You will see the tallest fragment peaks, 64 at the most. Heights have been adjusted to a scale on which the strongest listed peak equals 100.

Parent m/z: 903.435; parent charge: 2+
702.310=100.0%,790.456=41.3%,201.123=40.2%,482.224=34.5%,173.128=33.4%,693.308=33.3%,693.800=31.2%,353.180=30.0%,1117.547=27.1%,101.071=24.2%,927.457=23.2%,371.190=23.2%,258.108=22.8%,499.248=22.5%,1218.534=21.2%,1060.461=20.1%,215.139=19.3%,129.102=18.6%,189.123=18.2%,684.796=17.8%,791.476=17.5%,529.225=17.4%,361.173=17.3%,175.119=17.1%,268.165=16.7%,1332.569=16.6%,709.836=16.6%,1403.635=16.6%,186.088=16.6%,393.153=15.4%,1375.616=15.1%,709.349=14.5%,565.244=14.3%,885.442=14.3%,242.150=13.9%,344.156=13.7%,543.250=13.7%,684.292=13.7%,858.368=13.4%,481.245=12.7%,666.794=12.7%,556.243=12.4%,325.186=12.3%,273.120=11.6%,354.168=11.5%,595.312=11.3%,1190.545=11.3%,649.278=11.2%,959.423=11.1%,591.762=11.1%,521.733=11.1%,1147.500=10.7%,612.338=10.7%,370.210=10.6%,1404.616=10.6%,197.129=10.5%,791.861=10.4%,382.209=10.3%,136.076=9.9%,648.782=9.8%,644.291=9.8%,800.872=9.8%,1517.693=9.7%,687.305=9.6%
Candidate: EREQGSGNTTSANALTVA - very high
Chemical formula: C71H120N24O31; Theoretical neutral mass: 1804.8551 Da; Intensity explained: 40%; Bond coverage: 10 of 17; Protein: ENL/AF9-related, isoform B (ear, A0A0B4KG69); Protein's organism: Drosophila melanogaster; Measured neutral mass: 1804.855 Da; Specificity: one end was not made by the enzyme
What each peak is: {"101.071": "Imm-Q", "189.123": "y2+", "273.120": "QGS internal", "344.156": "SANA internal", "361.173": "TTSA internal", "370.210": "ANAL internal", "521.733": "b10-H2O++", "543.250": "b4+", "565.244": "b11-H2O++", "666.794": "b13++", "687.305": "b6+", "693.308": "b14-H2O++", "693.800": "b14-NH3++", "702.310": "b14++", "800.872": "b16-NH3++", "858.368": "b8+", "959.423": "b9+", "1060.461": "b10+", "1147.500": "b11+", "1190.545": "a12+", "1218.534": "b12+", "1332.569": "b13+", "1375.616": "a14+", "1403.635": "b14+"}

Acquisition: The sample was taken from Drosophila melanogaster. Cleaved with trypsin. Mass spectrometer: Q Exactive. Fragmentation method: HCD.